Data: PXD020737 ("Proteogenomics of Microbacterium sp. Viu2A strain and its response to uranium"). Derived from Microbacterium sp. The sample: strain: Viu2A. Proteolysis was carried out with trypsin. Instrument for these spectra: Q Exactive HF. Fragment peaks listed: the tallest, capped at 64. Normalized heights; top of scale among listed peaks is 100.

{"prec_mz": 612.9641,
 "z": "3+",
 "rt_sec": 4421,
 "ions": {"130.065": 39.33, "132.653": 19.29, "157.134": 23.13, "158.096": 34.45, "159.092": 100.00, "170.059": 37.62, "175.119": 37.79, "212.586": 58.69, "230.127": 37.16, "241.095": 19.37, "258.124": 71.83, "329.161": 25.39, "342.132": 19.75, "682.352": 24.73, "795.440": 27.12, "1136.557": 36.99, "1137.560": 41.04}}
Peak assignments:
175.119,y1
682.352,y5
795.440,y6
1136.557,y9
258.124,b2
329.161,b3
230.127,a2
342.132,int. DPE
159.092,imm. W
1137.560,y9 isotope
Best hit: WAALSGDPEDIYKTDR
Match confidence: fairly confident
PTMs: none; Formula: C81H121N21O28; Error: +0.8 ppm; Share of listed intensity explained: 65%; Bond coverage: 6 of 15; Source protein: Urocanate hydratase (hutU, A0AAJ6ANV2); Location: 362-377; Residues whose order the peaks leave open: W1-A2, L4-D7, P8-D10, Y12-D15